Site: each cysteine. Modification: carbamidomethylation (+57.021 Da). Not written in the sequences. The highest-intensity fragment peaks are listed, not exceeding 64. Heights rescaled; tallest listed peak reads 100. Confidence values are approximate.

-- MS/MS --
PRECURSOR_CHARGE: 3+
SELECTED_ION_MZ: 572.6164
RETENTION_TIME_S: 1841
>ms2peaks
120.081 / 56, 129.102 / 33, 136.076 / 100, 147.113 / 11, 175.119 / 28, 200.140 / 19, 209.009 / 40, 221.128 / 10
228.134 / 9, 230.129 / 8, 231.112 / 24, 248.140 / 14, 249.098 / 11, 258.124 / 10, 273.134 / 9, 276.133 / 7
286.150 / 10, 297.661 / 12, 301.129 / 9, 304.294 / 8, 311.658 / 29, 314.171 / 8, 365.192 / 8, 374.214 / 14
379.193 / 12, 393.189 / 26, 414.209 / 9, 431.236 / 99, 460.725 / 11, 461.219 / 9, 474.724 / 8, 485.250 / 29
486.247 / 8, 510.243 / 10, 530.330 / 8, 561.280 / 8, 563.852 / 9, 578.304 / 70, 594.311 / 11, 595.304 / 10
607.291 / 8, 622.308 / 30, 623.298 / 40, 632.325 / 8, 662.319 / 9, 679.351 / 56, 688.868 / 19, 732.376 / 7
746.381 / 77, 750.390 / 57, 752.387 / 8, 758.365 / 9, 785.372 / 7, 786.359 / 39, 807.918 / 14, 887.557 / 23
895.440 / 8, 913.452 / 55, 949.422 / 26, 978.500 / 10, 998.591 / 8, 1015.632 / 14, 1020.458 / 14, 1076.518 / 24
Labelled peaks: 120.081 (F immonium); 136.076 (Y immonium); 175.119 (y1); 200.140 (internal-VQ-CO); 228.134 (internal-VQ); 248.140 (a2); 258.124 (b2-H2O); 273.134 (internal-HY-CO); 276.133 (b2); 286.150 (y2-NH3); 301.129 (internal-HY); 311.658 (b5-H2O 2+); 365.192 (internal-VQH); 374.214 (y3); 393.189 (b6-H2O 2+); 414.209 (y4-NH3); 431.236 (y4); 474.724 (b7-H2O 2+); 485.250 (b4-H2O); 510.243 (b8-H2O 2+); 561.280 (y5-NH3); 578.304 (y5); 607.291 (y10 2+); 622.308 (b5-H2O); 623.298 (b5-NH3); 662.319 (y6-NH3); 679.351 (y6); 732.376 (y7-H2O); 750.390 (y7); 785.372 (b6-H2O); 786.359 (b6-NH3); 895.440 (y8-H2O); 913.452 (y8); 949.422 (b7-NH3); 1020.458 (b8-NH3); 1076.518 (y9)
Peptide candidates:
1. QFVQHYYATFGAQR (very strong)
Elemental formula: C80H110N22O21 | Matched intensity: 69% | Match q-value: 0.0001 | Taxon: Toxoplasma gondii | Order not shown by the fragments: Q1-F2, V3-Q4, A12-Q13

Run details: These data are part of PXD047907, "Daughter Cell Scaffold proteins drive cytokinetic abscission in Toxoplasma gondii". The sample under study is from Toxoplasma gondii GT1. Tachyzoite lysates immunoprecipitated with anti-HA (Protein A beads); inputs urea/trypsin digested, IPs digested with iST kit (Trypsin/LysC); nanoLC C18 90 min gradient on Q Exactive HF, DDA top20 HCD. Sample conditions: material: tachyzoites. Digested with trypsin.